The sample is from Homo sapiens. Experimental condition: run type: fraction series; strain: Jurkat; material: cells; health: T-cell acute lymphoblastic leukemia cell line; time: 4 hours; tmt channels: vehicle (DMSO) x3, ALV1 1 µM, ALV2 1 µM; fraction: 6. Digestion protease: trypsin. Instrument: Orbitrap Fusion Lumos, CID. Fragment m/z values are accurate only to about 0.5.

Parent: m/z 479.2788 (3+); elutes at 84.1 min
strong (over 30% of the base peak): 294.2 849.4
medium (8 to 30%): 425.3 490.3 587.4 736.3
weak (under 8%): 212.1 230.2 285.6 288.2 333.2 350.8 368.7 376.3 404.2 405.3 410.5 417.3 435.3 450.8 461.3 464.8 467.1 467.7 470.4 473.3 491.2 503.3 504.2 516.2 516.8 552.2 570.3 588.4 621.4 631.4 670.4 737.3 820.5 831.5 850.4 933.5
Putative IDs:
1) [TMT6plex]-YDIDLPNK[TMT6plex], probability 99%
PTMs: a TMT 6/10/11-plex tag on the N-terminus and a TMT 6/10/11-plex tag on K8; Precursor mass error: +1.5 ppm; Share of listed intensity explained: 77%; Bonds covered: 4 of 7; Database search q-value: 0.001; Protein match: Copper transport protein ATOX1 (ATOX1, O00244); Location: 31-38
Peak assignments:
294.2  y3²⁺
849.4  b5
587.4  y3
736.3  b4
490.3  y2
425.3  b5²⁺
850.4  b5 M+1
350.8  y4²⁺
376.3  y1
588.4  y3 M+1
737.3  b4 M+1
491.2  y2 M+1